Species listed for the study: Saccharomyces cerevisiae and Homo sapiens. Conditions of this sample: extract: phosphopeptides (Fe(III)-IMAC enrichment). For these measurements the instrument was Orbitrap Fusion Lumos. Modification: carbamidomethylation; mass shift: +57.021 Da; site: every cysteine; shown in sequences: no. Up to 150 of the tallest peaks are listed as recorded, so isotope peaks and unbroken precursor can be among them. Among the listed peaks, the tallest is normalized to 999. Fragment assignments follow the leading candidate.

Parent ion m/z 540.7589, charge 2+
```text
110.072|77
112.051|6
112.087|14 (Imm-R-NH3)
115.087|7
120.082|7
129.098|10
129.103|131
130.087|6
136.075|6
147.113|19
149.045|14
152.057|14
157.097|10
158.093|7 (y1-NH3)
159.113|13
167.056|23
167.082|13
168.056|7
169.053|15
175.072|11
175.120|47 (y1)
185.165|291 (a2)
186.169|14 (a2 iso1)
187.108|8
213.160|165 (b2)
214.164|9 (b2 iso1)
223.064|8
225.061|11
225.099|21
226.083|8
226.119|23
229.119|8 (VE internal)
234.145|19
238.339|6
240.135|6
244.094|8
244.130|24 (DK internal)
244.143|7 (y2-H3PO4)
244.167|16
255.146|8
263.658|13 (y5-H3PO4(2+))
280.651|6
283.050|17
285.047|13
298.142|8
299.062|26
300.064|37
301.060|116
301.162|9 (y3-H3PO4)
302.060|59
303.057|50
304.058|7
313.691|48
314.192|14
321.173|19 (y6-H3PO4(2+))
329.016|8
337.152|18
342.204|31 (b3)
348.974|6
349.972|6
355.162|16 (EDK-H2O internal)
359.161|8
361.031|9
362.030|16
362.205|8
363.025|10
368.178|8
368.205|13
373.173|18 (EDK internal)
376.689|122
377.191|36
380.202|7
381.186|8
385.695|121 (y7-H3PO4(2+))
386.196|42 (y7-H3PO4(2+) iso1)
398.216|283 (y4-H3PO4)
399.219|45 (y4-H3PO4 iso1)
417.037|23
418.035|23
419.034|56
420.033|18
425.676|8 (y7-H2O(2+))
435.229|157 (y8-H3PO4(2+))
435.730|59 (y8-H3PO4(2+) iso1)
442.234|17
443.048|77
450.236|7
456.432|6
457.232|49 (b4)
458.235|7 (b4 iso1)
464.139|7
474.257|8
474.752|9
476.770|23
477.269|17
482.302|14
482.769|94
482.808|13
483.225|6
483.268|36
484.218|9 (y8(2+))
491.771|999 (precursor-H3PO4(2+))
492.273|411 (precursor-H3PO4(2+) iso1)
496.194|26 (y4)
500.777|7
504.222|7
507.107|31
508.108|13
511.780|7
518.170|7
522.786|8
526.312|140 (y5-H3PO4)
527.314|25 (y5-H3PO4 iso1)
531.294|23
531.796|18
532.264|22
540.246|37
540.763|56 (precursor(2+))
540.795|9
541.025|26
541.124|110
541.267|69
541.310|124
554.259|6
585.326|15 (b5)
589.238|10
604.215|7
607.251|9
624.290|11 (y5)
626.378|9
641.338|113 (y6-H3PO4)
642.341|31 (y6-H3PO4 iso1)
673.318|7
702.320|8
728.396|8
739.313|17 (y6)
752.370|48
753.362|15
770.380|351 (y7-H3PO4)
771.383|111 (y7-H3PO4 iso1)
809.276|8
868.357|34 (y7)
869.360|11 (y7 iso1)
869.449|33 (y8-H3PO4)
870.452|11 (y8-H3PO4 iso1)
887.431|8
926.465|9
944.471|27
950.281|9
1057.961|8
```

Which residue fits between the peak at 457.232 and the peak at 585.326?
Gap: 128.094 | Match: lysine (K) | Residue mass: 128.095

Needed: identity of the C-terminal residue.
R, arginine.

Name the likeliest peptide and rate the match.
LVEDKPGS[Phospho]R (prob. 0.99)